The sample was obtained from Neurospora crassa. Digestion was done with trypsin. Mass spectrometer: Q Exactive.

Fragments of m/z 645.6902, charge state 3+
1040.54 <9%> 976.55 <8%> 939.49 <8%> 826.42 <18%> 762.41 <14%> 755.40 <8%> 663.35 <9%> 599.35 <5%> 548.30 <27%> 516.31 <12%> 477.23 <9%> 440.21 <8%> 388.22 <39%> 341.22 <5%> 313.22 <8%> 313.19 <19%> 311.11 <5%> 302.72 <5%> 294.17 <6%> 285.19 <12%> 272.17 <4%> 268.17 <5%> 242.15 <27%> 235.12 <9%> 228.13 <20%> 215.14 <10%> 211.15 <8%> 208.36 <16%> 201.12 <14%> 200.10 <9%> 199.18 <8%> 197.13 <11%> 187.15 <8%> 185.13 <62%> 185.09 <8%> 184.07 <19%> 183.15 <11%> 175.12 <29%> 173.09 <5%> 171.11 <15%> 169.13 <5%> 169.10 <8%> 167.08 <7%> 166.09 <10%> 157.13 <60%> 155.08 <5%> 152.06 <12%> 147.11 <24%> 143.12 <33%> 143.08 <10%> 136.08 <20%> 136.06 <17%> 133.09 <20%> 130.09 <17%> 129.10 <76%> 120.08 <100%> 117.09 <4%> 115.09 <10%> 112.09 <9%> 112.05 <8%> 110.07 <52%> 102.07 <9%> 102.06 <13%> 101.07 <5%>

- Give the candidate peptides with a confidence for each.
  LAAGILGGLETIYM[Oxidation]KPGSK [99%]

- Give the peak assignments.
  147.11 [y1 +K], 388.22 [y4 +PGS], 516.31 [y5 +K], 663.35 [y6 +M[Oxidation]], 826.42 [y7 +Y], 939.49 [y8 +I], 1040.54 [y9 +T], 755.40 [y14 2+], 185.13 [b2 +LA], 313.19 [b4 +AG], 129.10 [y1-H2O], 130.09 [y1-NH3], 599.35 [y6-CH4SO], 762.41 [y7-CH4SO], 976.55 [y9-CH4SO], 157.13 [a2], 285.19 [a4], 200.10 [int AAG], 228.13 [int LGG], 242.15 [int AGI], 341.22 [int GILG], 102.06 [immonium E], 136.08 [immonium Y]

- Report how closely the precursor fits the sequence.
  Taking 645.6922 as the calculated m/z, the error equals -3.1 ppm.

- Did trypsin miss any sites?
  Count: 0.

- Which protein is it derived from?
  rRNA 2'-O-methyltransferase fibrillarin (nop-1, Q9HE26), residues 146 to 164.